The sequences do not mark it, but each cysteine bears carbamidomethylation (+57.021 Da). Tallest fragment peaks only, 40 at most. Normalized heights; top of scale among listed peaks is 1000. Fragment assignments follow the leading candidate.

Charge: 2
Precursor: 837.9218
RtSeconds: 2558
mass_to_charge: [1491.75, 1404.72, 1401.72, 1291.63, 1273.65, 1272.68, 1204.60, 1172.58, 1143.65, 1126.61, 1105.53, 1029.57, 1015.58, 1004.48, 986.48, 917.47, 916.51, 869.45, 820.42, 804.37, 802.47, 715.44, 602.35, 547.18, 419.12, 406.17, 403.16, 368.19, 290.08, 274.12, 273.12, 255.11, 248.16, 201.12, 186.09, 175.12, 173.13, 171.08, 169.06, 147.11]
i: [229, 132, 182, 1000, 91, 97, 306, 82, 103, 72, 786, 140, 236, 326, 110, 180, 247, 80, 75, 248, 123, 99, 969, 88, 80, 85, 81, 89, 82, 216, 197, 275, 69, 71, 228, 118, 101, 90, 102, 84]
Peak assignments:
147.11 y1
248.16 y2
274.12 b2
403.16 b3
419.12 int CEE
547.18 int CEEQ
602.35 y6
715.44 y7
802.47 y8
916.51 y9
1015.58 y10
1126.61 y11-NH3
1143.65 y11
1272.68 y12
1401.72 y13
Peptide call: ICEEQVNSLPGSITK
ID confidence: very strong, 99%
PTMs: only the fixed ones | Precursor mass error: -0.2 ppm | Matched intensity: 34% | Bonds covered: 10 of 14 | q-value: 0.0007 | Protein match: Complement C3 (C3, P01024) | Location: 1157-1171 | Organism: Homo sapiens

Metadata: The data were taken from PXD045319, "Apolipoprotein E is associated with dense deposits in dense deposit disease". Biological source: Homo sapiens. Proteins were proteolysed with trypsin.